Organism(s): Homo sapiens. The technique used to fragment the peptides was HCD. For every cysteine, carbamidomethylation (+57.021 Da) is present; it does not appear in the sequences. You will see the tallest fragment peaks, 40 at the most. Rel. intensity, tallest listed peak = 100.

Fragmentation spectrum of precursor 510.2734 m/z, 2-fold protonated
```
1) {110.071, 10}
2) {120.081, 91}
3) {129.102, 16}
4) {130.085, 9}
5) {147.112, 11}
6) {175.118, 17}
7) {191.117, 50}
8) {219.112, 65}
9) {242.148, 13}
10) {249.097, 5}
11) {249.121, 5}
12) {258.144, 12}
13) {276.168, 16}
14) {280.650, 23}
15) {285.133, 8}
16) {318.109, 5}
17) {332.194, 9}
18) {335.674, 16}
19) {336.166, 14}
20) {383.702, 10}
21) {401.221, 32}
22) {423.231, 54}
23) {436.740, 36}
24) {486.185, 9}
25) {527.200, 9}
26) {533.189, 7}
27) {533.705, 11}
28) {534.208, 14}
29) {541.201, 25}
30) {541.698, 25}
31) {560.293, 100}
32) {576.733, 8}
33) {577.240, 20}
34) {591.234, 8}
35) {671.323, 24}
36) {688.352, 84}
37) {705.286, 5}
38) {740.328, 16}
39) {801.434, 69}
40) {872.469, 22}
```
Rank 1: FALQHFTR (confidence 99%)
Mods: none
Elemental formula: C48H70N14O11
Monoisotopic mass: 1018.5348 Da
Share of listed intensity explained: 77%
Bonds covered: 7 of 7
Protein's organism: Homo sapiens
Measured neutral mass: 1018.532 Da
Peak annotations: y4 = 560.29, Imm-F = 120.08, y5 = 688.35, y6 = 801.43, b2 = 219.11, y3 = 423.23, a2 = 191.12, y7^2+ = 436.74, y6^2+ = 401.22, y5-17 = 671.32, y4^2+ = 280.65, y7 = 872.47, y1 = 175.12, y2 = 276.17, y5-18^2+ = 335.67, y5-17^2+ = 336.17, int. LQ = 242.15, Imm-H = 110.07, b3 = 332.19, int. HF = 285.13, int. FT = 249.12